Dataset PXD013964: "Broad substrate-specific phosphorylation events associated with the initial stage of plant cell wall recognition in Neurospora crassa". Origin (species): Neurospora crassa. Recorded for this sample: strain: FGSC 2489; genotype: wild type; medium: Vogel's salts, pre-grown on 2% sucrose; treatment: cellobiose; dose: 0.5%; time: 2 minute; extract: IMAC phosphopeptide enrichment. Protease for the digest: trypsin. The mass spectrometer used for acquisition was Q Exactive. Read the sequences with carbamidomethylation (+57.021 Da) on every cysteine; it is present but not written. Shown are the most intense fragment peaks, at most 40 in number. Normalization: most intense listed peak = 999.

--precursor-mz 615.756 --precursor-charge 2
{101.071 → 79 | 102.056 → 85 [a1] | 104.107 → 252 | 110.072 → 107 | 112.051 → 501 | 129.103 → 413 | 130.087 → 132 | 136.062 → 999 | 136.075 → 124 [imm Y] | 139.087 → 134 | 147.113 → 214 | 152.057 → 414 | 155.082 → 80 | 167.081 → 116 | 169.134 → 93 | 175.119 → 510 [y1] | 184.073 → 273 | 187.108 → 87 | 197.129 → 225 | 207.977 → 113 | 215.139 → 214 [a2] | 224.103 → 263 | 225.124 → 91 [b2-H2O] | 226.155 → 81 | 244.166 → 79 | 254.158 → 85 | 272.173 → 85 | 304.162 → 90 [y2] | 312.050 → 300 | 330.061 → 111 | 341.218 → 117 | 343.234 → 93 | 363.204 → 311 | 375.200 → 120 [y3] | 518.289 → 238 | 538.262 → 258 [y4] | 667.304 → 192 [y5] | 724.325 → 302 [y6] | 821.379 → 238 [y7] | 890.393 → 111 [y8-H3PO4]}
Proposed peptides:
* EIS(+79.97)PGEYAER, probability 99%
Molecular formula: C49H76N13O22P; Matched intensity: 28%; Cleavages seen: 7 of 9; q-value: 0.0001; From protein: DUF8035 domain-containing protein (NCU09502, Q7S1G9); Protein's organism: Neurospora crassa; Residues the ladder does not order: E1-S3